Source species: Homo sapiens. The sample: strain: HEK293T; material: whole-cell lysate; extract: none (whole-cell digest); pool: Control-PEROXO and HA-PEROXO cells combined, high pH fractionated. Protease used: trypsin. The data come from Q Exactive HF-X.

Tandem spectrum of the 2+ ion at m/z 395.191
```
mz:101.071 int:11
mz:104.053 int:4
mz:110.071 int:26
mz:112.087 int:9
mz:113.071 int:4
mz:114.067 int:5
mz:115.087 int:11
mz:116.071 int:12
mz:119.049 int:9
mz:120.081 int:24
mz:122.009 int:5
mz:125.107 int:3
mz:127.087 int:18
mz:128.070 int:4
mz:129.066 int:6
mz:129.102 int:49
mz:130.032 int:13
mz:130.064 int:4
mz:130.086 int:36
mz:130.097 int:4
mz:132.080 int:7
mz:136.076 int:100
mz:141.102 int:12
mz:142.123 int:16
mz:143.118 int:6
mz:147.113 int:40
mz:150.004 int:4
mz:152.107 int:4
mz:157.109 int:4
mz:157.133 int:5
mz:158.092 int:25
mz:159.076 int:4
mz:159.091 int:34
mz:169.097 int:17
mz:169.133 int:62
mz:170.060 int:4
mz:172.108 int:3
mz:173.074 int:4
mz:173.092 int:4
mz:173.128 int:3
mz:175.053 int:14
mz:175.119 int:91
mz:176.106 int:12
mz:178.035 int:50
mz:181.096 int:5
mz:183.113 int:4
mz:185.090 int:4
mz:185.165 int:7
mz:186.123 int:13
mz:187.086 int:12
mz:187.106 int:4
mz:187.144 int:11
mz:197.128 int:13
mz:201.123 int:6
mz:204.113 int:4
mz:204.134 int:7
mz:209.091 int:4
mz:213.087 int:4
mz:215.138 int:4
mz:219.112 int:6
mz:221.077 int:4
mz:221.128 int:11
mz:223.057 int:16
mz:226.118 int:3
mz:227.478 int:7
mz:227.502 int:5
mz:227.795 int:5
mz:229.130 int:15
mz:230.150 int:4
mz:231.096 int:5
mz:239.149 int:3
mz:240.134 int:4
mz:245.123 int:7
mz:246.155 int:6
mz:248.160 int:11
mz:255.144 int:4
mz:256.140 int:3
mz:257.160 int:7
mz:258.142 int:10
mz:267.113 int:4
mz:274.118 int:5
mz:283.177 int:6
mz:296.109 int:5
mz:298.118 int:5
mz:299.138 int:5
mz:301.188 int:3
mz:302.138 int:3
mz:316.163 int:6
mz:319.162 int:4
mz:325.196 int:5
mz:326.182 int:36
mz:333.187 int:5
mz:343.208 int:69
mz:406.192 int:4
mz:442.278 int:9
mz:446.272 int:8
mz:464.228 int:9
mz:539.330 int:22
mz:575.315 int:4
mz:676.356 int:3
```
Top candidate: C[Methylthio]TPVPAR 95%
Chemical formula: C32H56N10O9S2 | Monoisotopic mass: 788.3673 Da | Bonds covered: 5 of 6 | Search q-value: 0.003 | From protein: General transcription factor 3C polypeptide 1 (GTF3C1, Q12789) | Protein positions: 1681-1687 | Protein's organism: Homo sapiens | Residues whose order the peaks leave open: C1-T2
Explained peaks: 112.087 (imm(R-NH3)), 122.009 (a1+), 157.109 (y1-H2O+), 158.092 (y1-NH3+), 175.119 (y1+), 223.057 (a2+), 229.130 (y2-NH3+), 246.155 (y2+), 325.196 (y3-H2O+), 326.182 (y3-NH3+), 343.208 (y3+), 442.278 (y4+), 539.330 (y5+)